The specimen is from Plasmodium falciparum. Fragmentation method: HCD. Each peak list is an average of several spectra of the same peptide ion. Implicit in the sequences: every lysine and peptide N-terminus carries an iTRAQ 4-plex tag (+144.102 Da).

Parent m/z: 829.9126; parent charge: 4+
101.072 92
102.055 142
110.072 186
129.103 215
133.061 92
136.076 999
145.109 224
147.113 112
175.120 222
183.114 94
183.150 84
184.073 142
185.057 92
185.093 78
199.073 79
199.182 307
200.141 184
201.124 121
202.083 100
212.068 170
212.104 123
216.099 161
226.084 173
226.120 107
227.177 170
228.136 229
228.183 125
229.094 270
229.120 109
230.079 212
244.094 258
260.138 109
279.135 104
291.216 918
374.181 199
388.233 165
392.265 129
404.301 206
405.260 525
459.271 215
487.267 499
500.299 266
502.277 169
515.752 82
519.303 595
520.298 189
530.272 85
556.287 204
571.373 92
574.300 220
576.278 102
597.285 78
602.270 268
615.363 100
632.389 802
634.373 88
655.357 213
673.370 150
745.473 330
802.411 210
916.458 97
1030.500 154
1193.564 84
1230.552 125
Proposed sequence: DNISVENNYINNDHLDDTNNLIINNK
Match confidence: 0.99
Modified residues: only the fixed ones | Calculated mass: 3315.6211 Da | Intensity explained: 75% | Bonds covered: 14 of 25 | Order not shown by the fragments: I10-L21
Explained peaks: 102.055 -> immonium E; 110.072 -> immonium H; 136.076 -> immonium Y; 145.109 -> tag ion; 183.114 -> internal IS-H2O; 199.182 -> internal LI-CO; 200.141 -> internal NI-CO; 201.124 -> internal IS; 202.083 -> internal ND-CO; 216.099 -> internal TN; 226.084 -> internal EN-H2O; 227.177 -> internal LI; 228.136 -> internal NI; 229.094 -> internal NN; 229.120 -> internal VE; 230.079 -> internal ND; 244.094 -> internal EN; 260.138 -> b1; 291.216 -> y1; 374.181 -> b2; 388.233 -> y2-NH3; 405.260 -> y2; 459.271 -> a3; 487.267 -> b3; 502.277 -> y3-NH3; 519.303 -> y3; 520.298 -> y3 isotope; 556.287 -> b4-H2O; 574.300 -> b4; 615.363 -> y4-NH3; 632.389 -> y4; 655.357 -> b5-H2O; 673.370 -> b5; 745.473 -> y5; 802.411 -> b6; 916.458 -> b7; 1030.500 -> b8; 1193.564 -> b9